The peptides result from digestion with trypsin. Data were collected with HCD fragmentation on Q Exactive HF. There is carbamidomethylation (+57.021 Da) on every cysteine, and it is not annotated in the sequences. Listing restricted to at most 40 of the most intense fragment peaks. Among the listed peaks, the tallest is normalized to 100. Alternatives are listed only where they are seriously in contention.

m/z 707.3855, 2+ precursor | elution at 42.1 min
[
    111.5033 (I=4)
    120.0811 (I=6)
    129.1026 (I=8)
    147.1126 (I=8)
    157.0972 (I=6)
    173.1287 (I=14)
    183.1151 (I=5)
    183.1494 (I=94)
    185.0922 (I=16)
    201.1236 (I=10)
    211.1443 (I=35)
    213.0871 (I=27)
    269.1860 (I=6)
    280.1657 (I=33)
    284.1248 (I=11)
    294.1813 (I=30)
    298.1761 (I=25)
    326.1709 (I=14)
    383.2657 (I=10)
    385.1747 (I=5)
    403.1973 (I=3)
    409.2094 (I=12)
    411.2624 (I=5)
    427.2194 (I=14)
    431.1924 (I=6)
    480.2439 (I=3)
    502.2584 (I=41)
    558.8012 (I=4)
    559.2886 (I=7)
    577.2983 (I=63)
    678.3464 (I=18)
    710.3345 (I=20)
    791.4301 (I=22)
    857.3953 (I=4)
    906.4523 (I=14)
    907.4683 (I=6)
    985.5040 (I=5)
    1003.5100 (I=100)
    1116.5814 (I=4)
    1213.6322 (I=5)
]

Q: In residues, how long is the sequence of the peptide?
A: A total of 13 residues.

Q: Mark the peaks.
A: 120.08 is immonium F | 129.10 is y1-H2O | 147.11 is y1 | 157.10 is int. SP-CO | 173.13 is a2 | 183.12 is b2-H2O | 183.15 is int. PL-CO | 185.09 is int. SP | 201.12 is b2 | 211.14 is int. PL | 213.09 is int. PD | 280.17 is b3-H2O | 284.12 is int. PAD | 294.18 is y2 | 298.18 is b3 | 326.17 is int. LPD | 383.27 is a4 | 385.17 is int. TPAD | 409.21 is y3 | 411.26 is b4 | 427.22 is int. PDIT | 431.19 is int. PADF | 480.24 is y4 | 502.26 is y9 2+ | 558.80 is y10 2+ | 559.29 is y5-H2O | 577.30 is y5 | 678.35 is y6 | 791.43 is y7 | 906.45 is y8 | 985.50 is y9-H2O | 1003.51 is y9

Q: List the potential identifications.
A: {"ISPLPDITPADFK": "99%"}

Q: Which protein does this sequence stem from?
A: Fibrinogen alpha chain (A0A8D1JIP8), residues 227 to 239 (shared; other genes: 16).

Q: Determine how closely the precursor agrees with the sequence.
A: The mass error is +0.9 ppm, as the calculated m/z is 707.3848.

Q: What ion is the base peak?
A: m/z: 1003.5100 | Ion: y9 | Description: the last 9 residues (PDITPADFK), charge 1+

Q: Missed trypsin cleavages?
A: Zero missed sites.